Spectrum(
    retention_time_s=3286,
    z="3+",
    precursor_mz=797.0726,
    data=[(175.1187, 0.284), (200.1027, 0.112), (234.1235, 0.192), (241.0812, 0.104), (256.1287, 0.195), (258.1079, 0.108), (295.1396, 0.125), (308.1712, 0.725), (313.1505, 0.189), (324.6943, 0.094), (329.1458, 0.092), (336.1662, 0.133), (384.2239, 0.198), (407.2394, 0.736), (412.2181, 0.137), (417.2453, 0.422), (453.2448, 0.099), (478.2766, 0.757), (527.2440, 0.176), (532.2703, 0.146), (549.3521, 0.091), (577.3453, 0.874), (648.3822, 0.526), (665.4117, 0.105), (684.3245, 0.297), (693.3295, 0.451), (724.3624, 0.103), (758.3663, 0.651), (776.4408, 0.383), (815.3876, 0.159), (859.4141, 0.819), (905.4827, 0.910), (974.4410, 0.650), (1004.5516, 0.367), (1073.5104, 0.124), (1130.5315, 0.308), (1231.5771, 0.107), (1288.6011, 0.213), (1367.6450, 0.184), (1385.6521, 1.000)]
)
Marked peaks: 175.1187 (y1) | 417.2453 (y3) | 532.2703 (y4) | 758.3663 (y6) | 859.4141 (y7) | 974.4410 (y8) | 1073.5104 (y9) | 1130.5315 (y10) | 1231.5771 (y11) | 1288.6011 (y12) | 1385.6521 (y13) | 693.3295 (y13++) | 308.1712 (b2) | 407.2394 (b3) | 478.2766 (b4) | 577.3453 (b5) | 648.3822 (b6) | 324.6943 (b6++) | 776.4408 (b7) | 905.4827 (b8) | 453.2448 (b8++) | 1004.5516 (b9) | 1367.6450 (y13-H2O) | 684.3245 (y13-H2O++) | 549.3521 (a5) | 200.1027 (int(AQ)) | 256.1287 (int(PGT)) | 258.1079 (int(QE)) | 313.1505 (int(PGTG)) | 329.1458 (int(AQE)) | 412.2181 (int(PGTGV)) | 527.2440 (int(PGTGVD))
Best hit: (+57.02)-IHVAVAQEVPGTGVDTPEDLER, probability 75%
Neutral mass: 2388.196 Da

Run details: The sample was taken from Escherichia coli. Proteolysis: trypsin. Spectra were acquired by HCD fragmentation; the instrument was Q Exactive.